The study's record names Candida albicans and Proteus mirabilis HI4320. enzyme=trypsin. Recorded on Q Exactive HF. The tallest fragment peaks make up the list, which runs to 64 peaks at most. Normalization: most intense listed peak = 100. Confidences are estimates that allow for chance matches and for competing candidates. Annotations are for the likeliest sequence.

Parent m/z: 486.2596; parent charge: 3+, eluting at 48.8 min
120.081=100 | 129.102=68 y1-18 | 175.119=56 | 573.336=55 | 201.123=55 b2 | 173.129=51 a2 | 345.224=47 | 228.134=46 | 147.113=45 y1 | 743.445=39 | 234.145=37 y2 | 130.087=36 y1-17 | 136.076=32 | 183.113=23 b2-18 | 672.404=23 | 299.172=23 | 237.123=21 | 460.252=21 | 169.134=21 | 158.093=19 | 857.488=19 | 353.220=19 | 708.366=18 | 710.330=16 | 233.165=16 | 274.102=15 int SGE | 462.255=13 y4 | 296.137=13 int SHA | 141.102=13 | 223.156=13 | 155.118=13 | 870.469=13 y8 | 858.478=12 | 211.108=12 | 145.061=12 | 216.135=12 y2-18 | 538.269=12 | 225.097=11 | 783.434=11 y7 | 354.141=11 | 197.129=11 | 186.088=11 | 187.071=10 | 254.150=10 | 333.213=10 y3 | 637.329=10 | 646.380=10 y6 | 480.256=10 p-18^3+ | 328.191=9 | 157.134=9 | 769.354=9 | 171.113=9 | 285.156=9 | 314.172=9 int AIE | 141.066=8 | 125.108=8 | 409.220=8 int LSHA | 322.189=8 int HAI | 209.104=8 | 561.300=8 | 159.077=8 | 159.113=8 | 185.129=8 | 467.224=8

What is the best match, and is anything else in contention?
LSGESLSHAIEVSK, probability 0.99
Probable co-eluting peptide: INAVIDVAR [z=2] - 175.119 y1; 228.134 b2; 299.172 b3; 345.224 y3; 460.252 y4; 573.336 y5; 672.404 y6; 743.445 y7; 857.488 y8